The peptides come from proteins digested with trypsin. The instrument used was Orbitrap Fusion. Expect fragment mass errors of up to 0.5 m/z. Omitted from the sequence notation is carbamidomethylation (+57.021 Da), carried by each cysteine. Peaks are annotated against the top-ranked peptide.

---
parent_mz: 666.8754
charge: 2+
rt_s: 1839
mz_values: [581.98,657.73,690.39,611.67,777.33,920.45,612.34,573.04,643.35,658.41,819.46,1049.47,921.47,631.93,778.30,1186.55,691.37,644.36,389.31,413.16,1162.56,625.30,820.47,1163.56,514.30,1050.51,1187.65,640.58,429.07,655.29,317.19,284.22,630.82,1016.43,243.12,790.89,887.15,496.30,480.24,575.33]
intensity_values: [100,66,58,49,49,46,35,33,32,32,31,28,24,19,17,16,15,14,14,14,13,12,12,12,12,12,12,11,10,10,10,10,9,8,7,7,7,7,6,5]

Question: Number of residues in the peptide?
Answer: 12 residues in total.

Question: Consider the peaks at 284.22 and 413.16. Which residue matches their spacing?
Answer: Observed 128.94, residue mass 129.04, matched to glutamate (E).

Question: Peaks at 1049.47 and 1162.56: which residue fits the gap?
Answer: The peaks are 113.09 apart, matching leucine or isoleucine (L/I) with residue mass 113.08.

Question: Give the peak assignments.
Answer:
y2-NH3	243.12
b3	284.22
y3	317.19
b4	413.16
y4	480.24
b5-H2O	496.30
b5	514.30
y5-H2O	575.33
y10++	581.98
b6-H2O	625.30
b6	643.35
b6 isotope	644.36
prec-H2O++	657.73
y6	690.39
y6 isotope	691.37
y7	819.46
y7 isotope	820.47
y8	920.45
y8 isotope	921.47
b9	1016.43
y9	1049.47
y9 isotope	1050.51
y10	1162.56
y10 isotope	1163.56
b11	1186.55
b11 isotope	1187.65

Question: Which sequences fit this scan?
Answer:
#1 AVLETEPLYGLK	almost certain, 99%

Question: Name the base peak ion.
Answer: That's y10++ at m/z 581.98, in other words the last 10 residues (LETEPLYGLK), charge 2+.